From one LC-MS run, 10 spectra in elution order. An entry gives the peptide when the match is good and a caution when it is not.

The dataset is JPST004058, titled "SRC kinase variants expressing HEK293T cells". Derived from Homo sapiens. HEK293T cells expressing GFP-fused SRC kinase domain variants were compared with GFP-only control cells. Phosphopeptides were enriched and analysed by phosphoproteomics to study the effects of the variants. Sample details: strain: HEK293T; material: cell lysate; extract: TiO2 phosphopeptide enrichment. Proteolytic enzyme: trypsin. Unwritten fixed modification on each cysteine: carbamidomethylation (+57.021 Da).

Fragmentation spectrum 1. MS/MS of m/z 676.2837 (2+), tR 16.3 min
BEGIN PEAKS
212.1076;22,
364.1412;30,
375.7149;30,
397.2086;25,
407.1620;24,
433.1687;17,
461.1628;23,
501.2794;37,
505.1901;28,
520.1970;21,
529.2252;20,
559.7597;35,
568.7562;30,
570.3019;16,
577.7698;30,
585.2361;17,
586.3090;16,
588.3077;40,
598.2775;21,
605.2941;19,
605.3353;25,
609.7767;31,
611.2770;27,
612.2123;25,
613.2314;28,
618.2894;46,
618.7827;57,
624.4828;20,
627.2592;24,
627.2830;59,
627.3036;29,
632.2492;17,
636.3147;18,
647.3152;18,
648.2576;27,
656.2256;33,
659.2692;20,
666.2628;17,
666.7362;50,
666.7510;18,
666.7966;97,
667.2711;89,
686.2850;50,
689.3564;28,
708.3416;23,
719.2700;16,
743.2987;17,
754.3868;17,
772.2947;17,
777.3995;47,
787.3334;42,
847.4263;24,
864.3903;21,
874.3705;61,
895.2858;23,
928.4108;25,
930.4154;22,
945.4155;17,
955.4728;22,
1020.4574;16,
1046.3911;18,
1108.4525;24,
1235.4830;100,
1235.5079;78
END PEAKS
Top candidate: QDYASTSAS(ph)VSR
Assignment confidence: 65%
Lower-ranked matches: QDYASTSASVS(ph)R [30%]
Taxon: Homo sapiens; Neutral mass: 1350.553 Da
Labelled peaks (first sequence):
mz,ion
667.2711,prec-H2O++
874.3705,y_8
627.2830,prec-H3PO4++
686.2850,y_6
787.3334,y_7
588.3077,y_6-H3PO4
501.2794,y_5-H3PO4
689.3564,y_7-H3PO4
648.2576,b_6-H2O
1108.4525,y_10
847.4263,y_9-H3PO4
407.1620,b_3
461.1628,b_4-NH3
666.2628,b_6
945.4155,y_9

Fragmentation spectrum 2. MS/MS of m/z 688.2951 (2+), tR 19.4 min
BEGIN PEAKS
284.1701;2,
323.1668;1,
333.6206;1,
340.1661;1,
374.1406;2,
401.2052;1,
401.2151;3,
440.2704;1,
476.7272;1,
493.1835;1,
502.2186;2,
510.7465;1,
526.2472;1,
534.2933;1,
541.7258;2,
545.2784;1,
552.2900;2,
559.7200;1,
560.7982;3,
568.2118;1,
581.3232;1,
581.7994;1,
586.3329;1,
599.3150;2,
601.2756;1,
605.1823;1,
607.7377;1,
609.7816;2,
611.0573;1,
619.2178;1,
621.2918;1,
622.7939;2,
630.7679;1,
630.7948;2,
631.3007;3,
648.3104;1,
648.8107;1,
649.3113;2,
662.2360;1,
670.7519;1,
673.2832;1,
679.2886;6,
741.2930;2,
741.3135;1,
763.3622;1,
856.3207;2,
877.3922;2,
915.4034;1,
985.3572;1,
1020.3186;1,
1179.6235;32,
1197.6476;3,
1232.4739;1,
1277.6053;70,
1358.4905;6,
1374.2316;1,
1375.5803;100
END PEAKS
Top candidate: S(ph)VASLNRS(ph)PER
Assignment confidence: 35%
Lower-ranked matches: SVAS(ph)LNRS(ph)PER [25%]
Neutral mass: 1374.576 Da
Labelled peaks (first sequence):
mz,ion
1375.5803,prec
679.2886,prec-H2O++
401.2151,y_3
877.3922,b_8-H3PO4
568.2118,y_4

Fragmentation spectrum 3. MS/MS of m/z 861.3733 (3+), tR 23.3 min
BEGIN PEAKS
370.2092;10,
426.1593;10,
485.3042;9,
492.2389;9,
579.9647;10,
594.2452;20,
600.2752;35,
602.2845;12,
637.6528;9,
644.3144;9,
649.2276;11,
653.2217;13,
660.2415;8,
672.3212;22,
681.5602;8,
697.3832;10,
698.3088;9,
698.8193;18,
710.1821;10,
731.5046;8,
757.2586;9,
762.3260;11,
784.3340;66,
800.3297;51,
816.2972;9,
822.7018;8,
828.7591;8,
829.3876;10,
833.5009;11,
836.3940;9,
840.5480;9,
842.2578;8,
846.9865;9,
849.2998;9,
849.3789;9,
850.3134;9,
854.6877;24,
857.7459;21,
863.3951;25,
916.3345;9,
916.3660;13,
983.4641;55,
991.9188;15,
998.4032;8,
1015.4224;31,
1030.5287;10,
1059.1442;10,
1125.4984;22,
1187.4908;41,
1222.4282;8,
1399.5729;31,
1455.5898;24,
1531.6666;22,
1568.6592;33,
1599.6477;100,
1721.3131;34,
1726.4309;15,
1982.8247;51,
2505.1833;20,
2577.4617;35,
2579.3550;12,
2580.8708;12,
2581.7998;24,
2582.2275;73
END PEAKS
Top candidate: YCRPESQEHPEADPGSAAPY(ph)LK
Assignment confidence: 60%
Lower-ranked matches: none found
Neutral mass: 2581.098 Da
Labelled peaks:
mz,ion
1599.6477,b_13
983.4641,y_9
1982.8247,b_18
800.3297,b_13++
1187.4908,b_9
600.2752,y_4
594.2452,b_9++
991.9188,b_18++
829.3876,y_7
492.2389,y_9++
698.3088,y_13++

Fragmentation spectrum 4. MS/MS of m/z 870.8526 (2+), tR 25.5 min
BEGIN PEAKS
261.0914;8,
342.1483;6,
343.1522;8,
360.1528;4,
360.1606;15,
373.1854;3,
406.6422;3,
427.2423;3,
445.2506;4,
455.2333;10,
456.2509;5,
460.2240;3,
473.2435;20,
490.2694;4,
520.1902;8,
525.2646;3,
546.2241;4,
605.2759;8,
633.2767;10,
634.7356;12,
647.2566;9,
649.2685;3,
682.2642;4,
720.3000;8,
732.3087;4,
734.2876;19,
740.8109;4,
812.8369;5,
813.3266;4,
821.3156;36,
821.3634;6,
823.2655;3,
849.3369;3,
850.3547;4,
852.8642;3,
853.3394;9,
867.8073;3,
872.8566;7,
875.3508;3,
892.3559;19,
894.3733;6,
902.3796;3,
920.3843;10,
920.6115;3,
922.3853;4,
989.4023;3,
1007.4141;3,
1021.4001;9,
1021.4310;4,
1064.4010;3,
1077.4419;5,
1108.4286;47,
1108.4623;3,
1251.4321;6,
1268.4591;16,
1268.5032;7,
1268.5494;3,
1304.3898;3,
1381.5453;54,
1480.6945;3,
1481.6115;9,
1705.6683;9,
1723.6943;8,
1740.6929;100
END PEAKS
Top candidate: EMVICSEASSTY(ph)QR
Assignment confidence: 99%
Lower-ranked matches: none found
Chemical formula: C67H110N19O29PS2; Taxon: Homo sapiens; Neutral mass: 1739.691 Da
Labelled peaks:
mz,ion
1740.6929,prec
1381.5453,y_11
1108.4286,y_9
821.3156,y_6
473.2435,b_4
892.3559,y_7
734.2876,y_5
1268.4591,y_10
360.1606,b_3
634.7356,y_10++
633.2767,b_5
920.3843,b_8
455.2333,b_4-H2O
647.2566,y_4
1021.4001,y_8
605.2759,a_5
720.3000,b_6
261.0914,b_2
342.1483,b_3-H2O
1251.4321,y_10-NH3
445.2506,a_4
682.2642,y_11-H2O++
740.8109,y_12++
1007.4141,b_9
989.4023,b_9-H2O
902.3796,b_8-H2O
460.2240,VICS internal
849.3369,b_7

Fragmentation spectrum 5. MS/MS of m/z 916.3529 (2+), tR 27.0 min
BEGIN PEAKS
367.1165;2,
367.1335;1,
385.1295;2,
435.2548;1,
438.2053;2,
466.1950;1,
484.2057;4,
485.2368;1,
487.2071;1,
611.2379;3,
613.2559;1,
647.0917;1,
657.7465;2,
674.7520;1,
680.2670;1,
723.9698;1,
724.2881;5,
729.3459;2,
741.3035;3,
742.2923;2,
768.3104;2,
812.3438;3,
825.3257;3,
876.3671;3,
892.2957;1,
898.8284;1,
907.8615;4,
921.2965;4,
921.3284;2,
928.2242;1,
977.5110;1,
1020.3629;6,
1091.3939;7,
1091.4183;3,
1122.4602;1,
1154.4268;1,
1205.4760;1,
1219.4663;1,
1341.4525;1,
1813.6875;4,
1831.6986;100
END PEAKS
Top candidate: (pyro)-QADSVEQAVY(ph)Y(ph)CKK
Assignment confidence: 99%
Lower-ranked matches: none found
Chemical formula: C73H112N18O31P2S; Taxon: Homo sapiens; Neutral mass: 1830.691 Da
Labelled peaks:
mz,ion
1831.6986,prec
1091.3939,y_7
1020.3629,y_6
724.2881,y_10++
921.2965,y_5
484.2057,b_5
812.3438,b_8
741.3035,b_7
825.3257,y_12++
385.1295,b_4
674.7520,y_9++
647.0917,Y(ph)Y(ph)C internal
613.2559,b_6
1154.4268,b_10
466.1950,b_5-H2O
1219.4663,y_8

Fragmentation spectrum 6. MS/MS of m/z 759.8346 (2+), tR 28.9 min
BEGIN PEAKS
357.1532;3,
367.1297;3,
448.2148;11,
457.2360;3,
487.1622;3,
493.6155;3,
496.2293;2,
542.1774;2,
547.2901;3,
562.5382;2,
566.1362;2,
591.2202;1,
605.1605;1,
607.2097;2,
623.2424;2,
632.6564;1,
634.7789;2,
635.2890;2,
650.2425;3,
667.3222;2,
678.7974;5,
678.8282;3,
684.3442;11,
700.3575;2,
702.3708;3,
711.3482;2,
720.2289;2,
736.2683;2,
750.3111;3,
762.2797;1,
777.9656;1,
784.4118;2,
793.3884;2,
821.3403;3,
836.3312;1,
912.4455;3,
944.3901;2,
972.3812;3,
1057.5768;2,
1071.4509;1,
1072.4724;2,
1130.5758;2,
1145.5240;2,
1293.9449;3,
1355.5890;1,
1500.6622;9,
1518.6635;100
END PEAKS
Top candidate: YSLY(ph)EVHVSGER
Assignment confidence: 99%
Lower-ranked matches: none found
Chemical formula: C64H96N17O24P; Taxon: Homo sapiens; Neutral mass: 1517.655 Da
Labelled peaks:
mz,ion
1518.6635,prec
684.3442,y_6
448.2148,y_4
547.2901,y_5
912.4455,y_8
972.3812,b_7
607.2097,b_4
667.3222,y_6-NH3
634.7789,y_10++
736.2683,b_5
944.3901,a_7
1071.4509,b_8
1355.5890,y_11

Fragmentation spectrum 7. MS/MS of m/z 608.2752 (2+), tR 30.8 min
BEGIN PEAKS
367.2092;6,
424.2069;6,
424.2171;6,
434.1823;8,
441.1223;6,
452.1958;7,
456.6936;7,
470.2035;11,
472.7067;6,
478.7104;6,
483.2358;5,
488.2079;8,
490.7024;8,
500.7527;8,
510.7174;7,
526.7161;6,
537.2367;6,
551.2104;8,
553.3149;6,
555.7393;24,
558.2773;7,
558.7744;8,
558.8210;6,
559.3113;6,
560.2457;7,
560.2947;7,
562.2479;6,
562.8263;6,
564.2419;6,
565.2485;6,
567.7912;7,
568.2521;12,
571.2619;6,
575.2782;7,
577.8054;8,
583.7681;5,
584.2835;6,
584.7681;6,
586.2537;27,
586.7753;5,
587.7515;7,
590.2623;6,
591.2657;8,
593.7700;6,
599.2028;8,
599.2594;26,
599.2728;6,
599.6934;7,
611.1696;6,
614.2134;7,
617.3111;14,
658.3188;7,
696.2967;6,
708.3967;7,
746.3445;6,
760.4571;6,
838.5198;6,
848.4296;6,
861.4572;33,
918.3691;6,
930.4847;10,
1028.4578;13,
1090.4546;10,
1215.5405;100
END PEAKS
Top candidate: IY(ph)LEPPTM(ox)R
Assignment confidence: 90%
Lower-ranked matches: none found
Chemical formula: C51H83N12O18PS; Taxon: Homo sapiens; Neutral mass: 1214.536 Da
Labelled peaks:
mz,ion
1215.5405,prec
599.2594,b_4
617.3111,y_5
470.2035,b_3
452.1958,b_3-H2O
599.2728,prec-H2O++
746.3445,y_6
696.2967,b_5

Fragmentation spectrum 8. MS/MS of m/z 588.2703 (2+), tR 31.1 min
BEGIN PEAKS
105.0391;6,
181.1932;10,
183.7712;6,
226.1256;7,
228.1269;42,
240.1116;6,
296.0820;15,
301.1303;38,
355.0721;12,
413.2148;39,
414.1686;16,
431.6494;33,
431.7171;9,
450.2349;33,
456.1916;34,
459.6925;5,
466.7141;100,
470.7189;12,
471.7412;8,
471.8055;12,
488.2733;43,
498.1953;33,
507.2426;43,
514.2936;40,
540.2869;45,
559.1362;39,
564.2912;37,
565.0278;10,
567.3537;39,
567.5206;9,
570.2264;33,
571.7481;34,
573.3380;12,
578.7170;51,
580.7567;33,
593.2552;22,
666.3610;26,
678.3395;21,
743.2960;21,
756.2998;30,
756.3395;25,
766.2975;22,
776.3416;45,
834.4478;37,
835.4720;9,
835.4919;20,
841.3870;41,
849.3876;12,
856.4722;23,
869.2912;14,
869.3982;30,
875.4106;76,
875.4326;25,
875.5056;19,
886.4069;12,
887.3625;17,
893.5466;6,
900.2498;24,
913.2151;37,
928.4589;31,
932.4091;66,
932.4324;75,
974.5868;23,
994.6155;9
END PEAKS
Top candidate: YHVY(ph)LICK
Assignment confidence: 90%
Lower-ranked matches: none found
Chemical formula: C52H79N12O15PS; Taxon: Homo sapiens; Neutral mass: 1174.526 Da
Labelled peaks:
mz,ion
875.4106,y_6
776.3416,y_5
301.1303,b_2
869.3982,b_6

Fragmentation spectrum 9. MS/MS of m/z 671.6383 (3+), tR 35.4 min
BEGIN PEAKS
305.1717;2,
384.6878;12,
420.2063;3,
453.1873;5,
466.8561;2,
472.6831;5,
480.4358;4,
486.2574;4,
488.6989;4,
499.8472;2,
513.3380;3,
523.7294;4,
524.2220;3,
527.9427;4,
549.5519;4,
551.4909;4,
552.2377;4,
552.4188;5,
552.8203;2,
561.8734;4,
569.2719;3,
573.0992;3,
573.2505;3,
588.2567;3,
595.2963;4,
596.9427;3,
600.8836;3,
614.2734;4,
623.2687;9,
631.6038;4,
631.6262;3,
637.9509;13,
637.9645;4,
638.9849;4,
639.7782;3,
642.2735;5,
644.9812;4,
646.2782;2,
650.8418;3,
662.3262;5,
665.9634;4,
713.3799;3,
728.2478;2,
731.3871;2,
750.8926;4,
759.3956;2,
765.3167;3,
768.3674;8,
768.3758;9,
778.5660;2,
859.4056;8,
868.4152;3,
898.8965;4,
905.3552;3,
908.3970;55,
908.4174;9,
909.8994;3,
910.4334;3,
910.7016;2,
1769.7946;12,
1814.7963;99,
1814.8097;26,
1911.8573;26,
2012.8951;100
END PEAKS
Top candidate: TPPGLQHEY(ph)AAPADYFR
Assignment confidence: 90%
Lower-ranked matches: none found
Chemical formula: C89H126N23O29P; Taxon: Homo sapiens; Neutral mass: 2011.893 Da
Labelled peaks:
mz,ion
2012.8951,prec
1814.7963,y_15
1911.8573,y_16
637.9509,y_16+++
384.6878,y_6++
623.2687,b_11++
768.3674,y_6
662.3262,PGLQHE internal
665.9634,prec-NH3+++
898.8965,y_15-H2O++
614.2734,b_11-H2O++
552.2377,b_9++
638.9849,prec-H3PO4+++
420.2063,y_7++
910.4334,y_8
713.3799,b_7-H2O
765.3167,y_12-H2O++
573.2505,y_14+++
731.3871,b_7

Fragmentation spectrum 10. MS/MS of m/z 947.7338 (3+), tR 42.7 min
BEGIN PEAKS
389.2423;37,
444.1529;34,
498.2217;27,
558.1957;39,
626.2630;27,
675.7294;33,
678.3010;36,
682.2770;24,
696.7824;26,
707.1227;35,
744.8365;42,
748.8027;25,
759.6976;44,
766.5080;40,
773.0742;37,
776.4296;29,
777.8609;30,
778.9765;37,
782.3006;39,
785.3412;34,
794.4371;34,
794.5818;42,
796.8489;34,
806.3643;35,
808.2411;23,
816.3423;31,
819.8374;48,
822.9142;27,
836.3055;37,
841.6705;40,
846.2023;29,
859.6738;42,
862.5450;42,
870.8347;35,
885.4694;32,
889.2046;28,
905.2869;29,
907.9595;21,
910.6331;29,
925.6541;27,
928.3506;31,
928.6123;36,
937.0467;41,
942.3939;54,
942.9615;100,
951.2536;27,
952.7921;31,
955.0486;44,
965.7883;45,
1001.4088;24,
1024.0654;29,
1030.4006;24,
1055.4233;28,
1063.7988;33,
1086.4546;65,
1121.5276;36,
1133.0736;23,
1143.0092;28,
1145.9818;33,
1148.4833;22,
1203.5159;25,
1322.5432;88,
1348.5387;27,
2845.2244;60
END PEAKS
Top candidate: SIY(ph)NLNEDEELTHY(ph)GQSLADIEK
Assignment confidence: 45%
Lower-ranked matches: SIY(ph)NLNEDEELTHYGQS(ph)LADIEK [10%]
Neutral mass: 2840.180 Da
Labelled peaks (first sequence):
mz,ion
819.8374,b_13++
558.1957,b_4
389.2423,y_3
444.1529,b_3
885.4694,y_8-H2O
777.8609,y_13++
1203.5159,y_10